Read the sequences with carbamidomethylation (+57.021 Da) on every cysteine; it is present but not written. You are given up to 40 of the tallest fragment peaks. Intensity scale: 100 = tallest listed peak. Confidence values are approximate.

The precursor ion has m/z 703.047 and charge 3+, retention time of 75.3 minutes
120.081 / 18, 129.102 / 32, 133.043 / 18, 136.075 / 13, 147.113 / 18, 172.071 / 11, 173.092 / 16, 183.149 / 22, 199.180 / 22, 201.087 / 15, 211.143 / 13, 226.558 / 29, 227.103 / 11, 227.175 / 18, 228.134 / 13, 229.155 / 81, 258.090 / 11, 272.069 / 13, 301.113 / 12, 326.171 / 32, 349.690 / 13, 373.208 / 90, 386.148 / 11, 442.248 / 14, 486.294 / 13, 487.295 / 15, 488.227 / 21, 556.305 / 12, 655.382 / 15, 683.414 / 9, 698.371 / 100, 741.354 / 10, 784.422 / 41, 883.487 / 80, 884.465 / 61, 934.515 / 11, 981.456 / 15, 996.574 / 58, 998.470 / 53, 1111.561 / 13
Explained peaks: 147.113 y1 +K, 373.208 y3 +PE, 698.371 y6 +PID, 349.690 y6²⁺, 998.470 y9 +NGE, 1111.561 y10 +I, 201.087 b2 +AE, 556.305 b6, 655.382 b7 +V, 784.422 b8 +E, 883.487 b9 +V, 442.248 b9²⁺, 996.574 b10 +L, 129.102 y1-H2O, 981.456 y9-NH3, 173.092 a2, 172.071 int NG, 183.149 int PI-CO, 199.180 int LI-CO, 211.143 int PI, 227.103 int EP, 227.175 int LI, 228.134 int IN, 301.113 int NGE, 326.171 int PID
Peptide: AEGGKLVEVLINGEPIDPEK
How sure: 99%
Mods: none
Chemical formula: C93H155N23O32
Monoisotopic mass: 2106.1208 Da
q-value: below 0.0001
Neutral mass: 2106.119 Da

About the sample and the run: The biological material was derived from Fervidobacterium pennivorans DSM 9078. Conditions of this sample: strain: DSM 9078; genome: CP003260. enzyme=trypsin. Acquired on Orbitrap Exploris 480.